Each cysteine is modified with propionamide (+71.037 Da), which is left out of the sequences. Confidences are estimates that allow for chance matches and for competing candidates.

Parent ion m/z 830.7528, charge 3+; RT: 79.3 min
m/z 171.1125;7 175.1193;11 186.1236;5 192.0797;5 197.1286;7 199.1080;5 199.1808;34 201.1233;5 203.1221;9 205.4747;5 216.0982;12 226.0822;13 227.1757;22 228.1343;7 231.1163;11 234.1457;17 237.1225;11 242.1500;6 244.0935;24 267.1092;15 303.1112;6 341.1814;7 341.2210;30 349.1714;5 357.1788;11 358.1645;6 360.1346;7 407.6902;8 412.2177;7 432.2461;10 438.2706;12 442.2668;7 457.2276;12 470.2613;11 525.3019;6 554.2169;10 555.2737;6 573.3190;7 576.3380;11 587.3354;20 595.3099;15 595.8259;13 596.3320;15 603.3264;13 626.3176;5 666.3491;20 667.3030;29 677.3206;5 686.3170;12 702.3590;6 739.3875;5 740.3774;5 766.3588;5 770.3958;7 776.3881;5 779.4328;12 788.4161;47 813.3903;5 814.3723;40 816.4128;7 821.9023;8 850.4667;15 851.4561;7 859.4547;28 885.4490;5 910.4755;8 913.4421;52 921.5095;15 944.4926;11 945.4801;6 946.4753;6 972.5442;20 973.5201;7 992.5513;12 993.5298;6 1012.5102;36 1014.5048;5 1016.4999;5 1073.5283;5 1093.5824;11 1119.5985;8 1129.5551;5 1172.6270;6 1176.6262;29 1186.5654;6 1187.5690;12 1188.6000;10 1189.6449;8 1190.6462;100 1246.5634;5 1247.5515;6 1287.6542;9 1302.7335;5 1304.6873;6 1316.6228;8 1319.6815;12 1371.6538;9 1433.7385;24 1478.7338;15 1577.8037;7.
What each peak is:
y2: 234.1457
b2: 267.1092
int(PDK): 341.1814
y3: 349.1714
int(CQG): 360.1346
b7^2+: 407.6902
int(APDK): 412.2177
b8^2+: 457.2276
b5: 554.2169
y5: 576.3380
b6: 667.3030
b12-18^2+: 677.3206
b12^2+: 686.3170
y7-18: 770.3958
y7: 788.4161
b7: 814.3723
b14^2+: 816.4128
y8: 859.4547
a8: 885.4490
b8: 913.4421
y9: 972.5442
b9: 1012.5102
y10: 1119.5985
y11: 1176.6262
b10: 1186.5654
y12-17: 1287.6542
y12: 1304.6873
b12: 1371.6538
y13: 1478.7338
y14: 1577.8037
Plausible peptides:
1) HESAEIFVVCQGFLAPDKVDSK (99%)
Mods: only the fixed ones
Calculated monoisotopic mass: 2489.2261 Da
Precursor mass error: +4.2 ppm
Bonds covered: 15 of 21
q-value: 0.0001
Neutral mass: 2489.237 Da

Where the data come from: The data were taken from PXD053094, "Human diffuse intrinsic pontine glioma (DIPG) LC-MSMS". The sample was obtained from Homo sapiens. The sample: material: anti-Flag immunoprecipitate from whole-cell lysate; extract: Flag affinity pull-down, SDS-PAGE gel bands. Proteolytic enzyme: trypsin. Instrument: Q Exactive HF, HCD.